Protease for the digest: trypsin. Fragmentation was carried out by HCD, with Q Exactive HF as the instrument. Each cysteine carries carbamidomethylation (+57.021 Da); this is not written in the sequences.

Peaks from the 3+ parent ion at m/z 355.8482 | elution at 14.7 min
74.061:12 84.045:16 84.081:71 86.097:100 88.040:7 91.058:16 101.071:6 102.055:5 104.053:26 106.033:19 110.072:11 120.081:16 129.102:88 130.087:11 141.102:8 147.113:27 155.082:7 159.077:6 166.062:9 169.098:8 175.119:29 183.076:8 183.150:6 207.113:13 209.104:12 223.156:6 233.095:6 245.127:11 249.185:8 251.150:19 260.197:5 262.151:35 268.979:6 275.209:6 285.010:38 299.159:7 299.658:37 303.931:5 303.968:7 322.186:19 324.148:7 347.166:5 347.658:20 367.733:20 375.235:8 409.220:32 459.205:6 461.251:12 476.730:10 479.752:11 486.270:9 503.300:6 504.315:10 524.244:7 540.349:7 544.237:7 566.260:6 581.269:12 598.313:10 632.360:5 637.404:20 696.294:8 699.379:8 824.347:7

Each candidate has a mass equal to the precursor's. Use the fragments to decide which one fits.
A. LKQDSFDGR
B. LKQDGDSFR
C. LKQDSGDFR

Answer: B
How many b and y ions match? 6 for A, 8 for B and 6 for C.

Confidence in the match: very strong, 99%
Ion assignments:
84.045,immonium Q-NH3
84.081,immonium K-NH3
86.097,immonium L/I
88.040,immonium D
101.071,immonium Q
120.081,immonium F
175.119,y1
322.186,y2
409.220,y3
476.730,y8²⁺
524.244,y4
581.269,y5
696.294,y6
824.347,y7